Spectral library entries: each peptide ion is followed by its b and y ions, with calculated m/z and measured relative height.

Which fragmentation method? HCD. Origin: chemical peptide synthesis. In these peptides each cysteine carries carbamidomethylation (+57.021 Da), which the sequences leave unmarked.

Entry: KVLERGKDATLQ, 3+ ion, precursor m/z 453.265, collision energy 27
147.076 90 y1
228.171 3 b2
260.160 13 y2
341.255 1 b3
361.208 2 y3
406.261 1 b7 2+
432.245 3 y4
444.749 1 y8 2+
463.775 5 b8 2+
499.293 8 b9 2+
509.270 1 y9 2+
549.817 29 b10 2+
565.812 30 y10 2+
606.359 100 b11 2+
615.346 41 y11 2+
926.542 1 b8
997.579 1 b9

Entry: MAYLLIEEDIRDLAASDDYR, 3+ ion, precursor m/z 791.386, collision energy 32
175.119 8 y1
203.085 35 b2
338.182 83 y2
366.148 54 b3
453.209 12 y3
479.232 17 b4
568.236 2 y4
591.281 4 y10 2+
592.316 9 b5
647.823 49 y11 2+
655.268 6 y5
705.336 6 y12 2+
726.305 11 y6
769.858 13 y13 2+
797.342 12 y7
834.379 48 y14 2+
890.921 90 y15 2+
910.427 8 y8
947.463 100 y16 2+
1004.005 43 y17 2+
1025.453 3 y9
1085.537 35 y18 2+
1121.055 14 y19 2+

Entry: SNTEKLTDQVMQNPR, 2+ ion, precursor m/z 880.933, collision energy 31
175.119 6 y1
202.082 18 b2
272.172 21 y2
303.130 17 b3
386.215 17 y3
432.173 21 b4
514.273 16 y4
560.267 9 b5
645.314 37 y5
665.351 36 y11 2+
673.352 40 b6
729.872 11 y12 2+
744.382 14 y6
774.399 9 b7
780.396 18 y13 2+
872.441 96 y7
889.426 20 b8
987.468 33 y8
1088.515 100 y9
1201.599 82 y10
1329.694 15 y11
1458.737 8 y12

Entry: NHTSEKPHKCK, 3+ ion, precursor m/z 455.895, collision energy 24
147.113 14 y1
252.109 51 b2
307.143 7 y2
335.179 30 y5 2+
353.157 4 b3
399.226 13 y6 2+
435.238 5 y3
463.747 2 y7 2+
507.263 21 y8 2+
530.270 6 b9 2+
557.787 100 y9 2+
569.231 6 b5
572.297 8 y4
610.285 3 b10 2+
626.317 3 y10 2+
669.350 17 y5
697.326 4 b6

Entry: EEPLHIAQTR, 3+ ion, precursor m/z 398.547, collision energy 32
175.119 18 y1
238.135 5 y4 2+
259.092 4 b2
276.167 12 y2
294.677 1 y5 2+
363.206 100 y6 2+
404.225 34 y3
419.748 17 y7 2+
468.275 22 y8 2+
475.262 99 y4
588.346 81 y5
725.405 39 y6
838.489 7 y7